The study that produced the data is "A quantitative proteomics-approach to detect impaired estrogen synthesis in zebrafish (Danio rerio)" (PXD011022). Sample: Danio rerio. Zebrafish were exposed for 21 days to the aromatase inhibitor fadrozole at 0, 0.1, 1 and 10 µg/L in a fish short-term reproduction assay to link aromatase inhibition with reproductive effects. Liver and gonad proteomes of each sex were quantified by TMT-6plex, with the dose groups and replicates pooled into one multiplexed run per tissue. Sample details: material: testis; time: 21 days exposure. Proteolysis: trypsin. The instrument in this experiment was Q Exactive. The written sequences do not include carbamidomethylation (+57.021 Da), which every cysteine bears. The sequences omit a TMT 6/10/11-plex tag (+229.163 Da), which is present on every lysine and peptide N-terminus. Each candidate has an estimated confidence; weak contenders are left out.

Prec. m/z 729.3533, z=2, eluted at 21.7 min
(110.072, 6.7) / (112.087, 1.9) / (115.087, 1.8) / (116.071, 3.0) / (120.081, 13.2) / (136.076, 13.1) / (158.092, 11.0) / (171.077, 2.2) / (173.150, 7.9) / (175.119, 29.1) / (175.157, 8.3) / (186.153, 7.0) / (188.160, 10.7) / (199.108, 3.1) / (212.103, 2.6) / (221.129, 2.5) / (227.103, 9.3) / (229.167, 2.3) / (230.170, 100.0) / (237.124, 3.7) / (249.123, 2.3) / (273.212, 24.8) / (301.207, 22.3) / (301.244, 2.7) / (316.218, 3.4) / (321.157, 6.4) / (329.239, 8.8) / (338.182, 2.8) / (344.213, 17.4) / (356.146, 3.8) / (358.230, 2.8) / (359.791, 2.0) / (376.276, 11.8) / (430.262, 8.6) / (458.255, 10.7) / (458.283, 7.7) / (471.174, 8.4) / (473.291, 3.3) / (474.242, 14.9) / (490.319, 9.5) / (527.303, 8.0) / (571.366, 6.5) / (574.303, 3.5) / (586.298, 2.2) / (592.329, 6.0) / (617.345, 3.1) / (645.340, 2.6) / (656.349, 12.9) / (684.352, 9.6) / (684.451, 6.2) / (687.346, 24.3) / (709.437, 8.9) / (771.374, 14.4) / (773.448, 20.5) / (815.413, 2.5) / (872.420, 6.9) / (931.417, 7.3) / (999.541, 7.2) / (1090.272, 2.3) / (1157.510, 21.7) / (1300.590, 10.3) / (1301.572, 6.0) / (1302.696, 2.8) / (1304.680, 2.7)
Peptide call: APEEDTFTYR (prob. 99%)
Modifications: only the fixed ones | Formula: C62[13C]4H97N14[15N]O22 | Precursor mass error: -8.0 ppm | Explained intensity: 55% | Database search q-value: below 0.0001 | Source protein: Synaptic vesicle membrane protein VAT-1 homolog (vat1, Q8JFV8) | Residues: 63-72 | Precursor neutral mass: 1456.692 Da | Order not fixed by the main ion series: P2-E3, F7-T8
Fragment ions:
112.087: Imm-R-17
120.081: Imm-F
136.076: Imm-Y
158.092: y1-17
175.119: y1
230.170: intact tag
273.212: a1
301.207: b1
321.157: y2-17
338.182: y2
356.146: internal PEE
471.174: internal PEED
527.303: b3
586.298: y4
656.349: b4
687.346: y5
771.374: b5
872.420: b6
931.417: y7
1157.510: y9